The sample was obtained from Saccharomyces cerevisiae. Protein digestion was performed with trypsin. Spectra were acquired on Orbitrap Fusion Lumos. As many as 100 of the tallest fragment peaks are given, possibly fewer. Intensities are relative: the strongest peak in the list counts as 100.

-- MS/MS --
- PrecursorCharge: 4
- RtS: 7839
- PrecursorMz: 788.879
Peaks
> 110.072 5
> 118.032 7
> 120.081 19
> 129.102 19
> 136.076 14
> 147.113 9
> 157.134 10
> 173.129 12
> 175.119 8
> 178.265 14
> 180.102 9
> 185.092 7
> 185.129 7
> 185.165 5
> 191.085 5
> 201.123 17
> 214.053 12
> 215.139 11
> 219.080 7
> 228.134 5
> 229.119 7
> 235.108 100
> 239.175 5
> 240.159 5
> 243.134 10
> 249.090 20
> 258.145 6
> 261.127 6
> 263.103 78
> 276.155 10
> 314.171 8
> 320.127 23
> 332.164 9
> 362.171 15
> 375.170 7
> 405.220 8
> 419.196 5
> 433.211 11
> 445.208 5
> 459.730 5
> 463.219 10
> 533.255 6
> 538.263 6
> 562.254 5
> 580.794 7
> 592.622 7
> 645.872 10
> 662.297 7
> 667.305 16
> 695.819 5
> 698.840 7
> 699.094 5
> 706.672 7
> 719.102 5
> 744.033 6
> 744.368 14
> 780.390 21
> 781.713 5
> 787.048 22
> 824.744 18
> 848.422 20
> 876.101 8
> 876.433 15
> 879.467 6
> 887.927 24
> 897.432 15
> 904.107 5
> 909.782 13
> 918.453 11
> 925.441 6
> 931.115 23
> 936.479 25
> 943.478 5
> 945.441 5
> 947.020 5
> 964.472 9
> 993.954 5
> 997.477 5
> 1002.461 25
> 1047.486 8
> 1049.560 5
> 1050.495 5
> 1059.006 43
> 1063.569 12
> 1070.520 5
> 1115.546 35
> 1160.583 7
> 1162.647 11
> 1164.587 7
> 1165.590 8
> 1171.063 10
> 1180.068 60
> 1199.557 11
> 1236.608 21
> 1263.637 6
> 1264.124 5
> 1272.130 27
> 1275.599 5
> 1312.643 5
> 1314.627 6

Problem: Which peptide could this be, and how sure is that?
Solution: DFVTM[+15.9949]AIEIINDIRDDDIEKQEQEEK
Chance of being right: 99%

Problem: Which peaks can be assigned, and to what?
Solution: a2 at 235.108 | b2 at 263.103 | y19^2 at 1180.068 | y17^2 at 1059.006 | y18^2 at 1115.546 | y21^2 at 1272.130 | y16^2 at 1002.461 | y14^2 at 887.927 | y23^3 at 931.115 | int. TM[+15.9949]A at 320.127 | y19^3 at 787.048 | y20^2 at 1236.608 | int. TM[+15.9949] at 249.090 | y21^3 at 848.422 | Imm-F at 120.081 | y1-18 at 129.102 | y20^3 at 824.744 | int. VT at 201.123 | b3 at 362.171 | y22^3 at 897.432 | y18^3 M+1 at 744.368 | int. VT-28 at 173.129 | y7 at 918.453 | int. IE-28 at 215.139 | int. TM[+15.9949]AI at 433.211 | y2 at 276.155 | int. IE at 243.134 | int. AI-28 at 157.134 | y19-18^2 at 1171.063 | b4 at 463.219 | int. M[+15.9949]AI at 332.164 | y1 at 147.113 | y8 at 1047.486 | int. AIE at 314.171 | y9 at 1160.583 | y9^2 at 580.794 | int. AI at 185.129 | y5 at 662.297 | int. M[+15.9949]A at 219.080 | int. DI at 229.119 | b11 at 1263.637 | y2-18 at 258.145 | y4 at 533.255 | y18^3 at 744.033 | int. IN at 228.134 | y16-17^2 at 993.954 | int. VTM[+15.9949]A at 419.196 | int. M[+15.9949]A-28 at 191.085 | y7^2 at 459.730 | y11^2 at 695.819 | y10 at 1275.599 | y17-17^2 at 1050.495 | b4-18 at 445.208 | y15^2 at 945.441

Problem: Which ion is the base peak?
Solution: Ion: a2. m/z: 235.108. Corresponds to the first 2 residues (DF), charge 1+, minus CO.